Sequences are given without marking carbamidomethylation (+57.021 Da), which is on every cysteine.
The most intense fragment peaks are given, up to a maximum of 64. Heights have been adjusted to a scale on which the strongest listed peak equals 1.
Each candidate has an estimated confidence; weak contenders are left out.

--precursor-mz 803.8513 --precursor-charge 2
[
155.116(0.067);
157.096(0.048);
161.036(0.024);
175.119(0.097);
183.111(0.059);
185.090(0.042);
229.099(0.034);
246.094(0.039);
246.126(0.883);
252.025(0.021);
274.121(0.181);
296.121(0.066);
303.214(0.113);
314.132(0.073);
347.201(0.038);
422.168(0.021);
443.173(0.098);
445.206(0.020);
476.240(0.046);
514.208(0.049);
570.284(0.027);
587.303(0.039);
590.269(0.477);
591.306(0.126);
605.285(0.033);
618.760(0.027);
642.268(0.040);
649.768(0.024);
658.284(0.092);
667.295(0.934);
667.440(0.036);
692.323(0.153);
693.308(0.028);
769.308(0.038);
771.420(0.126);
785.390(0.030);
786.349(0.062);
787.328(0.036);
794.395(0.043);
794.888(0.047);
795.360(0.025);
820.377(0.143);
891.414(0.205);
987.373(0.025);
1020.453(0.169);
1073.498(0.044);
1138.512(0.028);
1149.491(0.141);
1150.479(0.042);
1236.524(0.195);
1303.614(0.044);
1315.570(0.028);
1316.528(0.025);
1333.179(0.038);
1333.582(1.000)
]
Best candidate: CLPSEEAQSEETAR (very strong, 99%)
Modified residues: only the fixed ones | Elemental formula: C63H103N19O28S | Monoisotopic mass: 1605.6941 Da | Error: -3.7 ppm | Cleavages seen: 11 of 13 | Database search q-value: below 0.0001 | Species: Cricetulus griseus | Order taken from the database: C1-L2, T12-A13
Peaks accounted for:
mz,ion
157.10,PS-CO internal
175.12,y(1)
185.09,PS internal
246.13,a(2)
274.12,b(2)
296.12,PSE-H2O internal
314.13,PSE internal
347.20,y(3)
443.17,PSEE internal
476.24,y(4)
605.29,y(5)
618.76,y(11)++
642.27,PSEEAQ internal
658.28,y(12)-H2O++
667.30,y(12)++
692.32,y(6)
769.31,b(7)-H2O
787.33,b(7)
820.38,y(7)
891.41,y(8)
1020.45,y(9)
1149.49,y(10)
1236.52,y(11)
1315.57,y(12)-H2O
1333.58,y(12)

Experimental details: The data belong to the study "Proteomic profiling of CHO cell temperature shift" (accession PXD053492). The biological material was derived from Cricetulus griseus. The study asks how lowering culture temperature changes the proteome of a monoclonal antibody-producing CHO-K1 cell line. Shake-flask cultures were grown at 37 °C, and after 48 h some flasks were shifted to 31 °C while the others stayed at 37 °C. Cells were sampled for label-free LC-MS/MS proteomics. Recorded for this sample: strain: CHO-K1 (monoclonal antibody producing); material: cells; medium: SFM-II; treatment: temperature shift to 31 °C. Cleaved with trypsin. The mass spectrometer used was Orbitrap Eclipse, with HCD as the fragmentation method.